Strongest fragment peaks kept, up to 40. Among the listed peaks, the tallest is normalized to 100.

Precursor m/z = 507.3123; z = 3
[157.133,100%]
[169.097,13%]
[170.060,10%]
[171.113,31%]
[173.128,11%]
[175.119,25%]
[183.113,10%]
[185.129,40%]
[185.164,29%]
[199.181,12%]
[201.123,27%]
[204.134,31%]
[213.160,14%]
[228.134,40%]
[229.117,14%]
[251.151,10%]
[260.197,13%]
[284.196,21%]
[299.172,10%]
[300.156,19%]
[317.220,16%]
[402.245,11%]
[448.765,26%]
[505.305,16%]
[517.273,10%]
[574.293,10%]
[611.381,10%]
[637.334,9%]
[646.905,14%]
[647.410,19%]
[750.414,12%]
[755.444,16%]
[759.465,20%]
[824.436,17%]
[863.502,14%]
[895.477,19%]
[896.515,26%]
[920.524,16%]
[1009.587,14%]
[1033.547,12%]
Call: GGIAVILHSLEILK(cam)
Est. probability: 35%
Competing matches: nothing close
Observed mass: 1518.915 Da
Peak labels: b3 (228.134), y1 (204.134), y7 (896.515), y7(2+) (448.765), internal IAV (284.196), y6 (759.465), y11(2+) isotope (647.410), y2 (317.220), y8(2+) (505.305), y11(2+) (646.905), b4 (299.172), y10(2+) (611.381)

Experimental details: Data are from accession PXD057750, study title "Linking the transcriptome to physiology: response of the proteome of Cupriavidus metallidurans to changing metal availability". This sample is of Cupriavidus metallidurans CH34 origin. Digestion protease: trypsin. Fragmentation: HCD; instrument: Orbitrap Exploris 480.